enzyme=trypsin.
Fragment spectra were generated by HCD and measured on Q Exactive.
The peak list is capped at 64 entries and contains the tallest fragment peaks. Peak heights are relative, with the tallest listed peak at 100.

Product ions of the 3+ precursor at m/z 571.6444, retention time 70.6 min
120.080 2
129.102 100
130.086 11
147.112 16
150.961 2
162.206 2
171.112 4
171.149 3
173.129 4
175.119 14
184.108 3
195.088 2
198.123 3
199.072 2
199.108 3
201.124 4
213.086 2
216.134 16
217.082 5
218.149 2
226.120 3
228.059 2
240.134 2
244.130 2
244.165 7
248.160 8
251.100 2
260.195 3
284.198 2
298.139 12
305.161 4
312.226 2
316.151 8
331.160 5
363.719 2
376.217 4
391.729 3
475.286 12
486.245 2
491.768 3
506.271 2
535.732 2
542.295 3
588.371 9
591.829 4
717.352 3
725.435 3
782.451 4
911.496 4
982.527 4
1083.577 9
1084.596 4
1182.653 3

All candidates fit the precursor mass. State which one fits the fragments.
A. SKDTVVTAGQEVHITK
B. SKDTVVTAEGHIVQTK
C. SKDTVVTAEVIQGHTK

Final answer: B, SKDTVVTAEGHIVQTK. b and y ions that find a matching peak: 11 for A, 17 for B and 13 for C.

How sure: 99%
Peak assignments: 129.10: y(1)-18; 216.13: b(2); 147.11: y(1); 298.14: DTV-18 internal; 475.29: y(4); 130.09: y(1)-17; 1083.58: y(10); 588.37: y(5); 316.15: DTV internal; 248.16: y(2); 331.16: b(3); 911.50: y(8); 591.83: y(11)^2; 782.45: y(7); 376.22: y(3); 982.53: y(9); 391.73: y(7)^2; 199.11: b(2)-17; 542.30: y(10)^2; 491.77: y(9)^2; 1182.65: y(11); 198.12: b(2)-18; 725.44: y(6)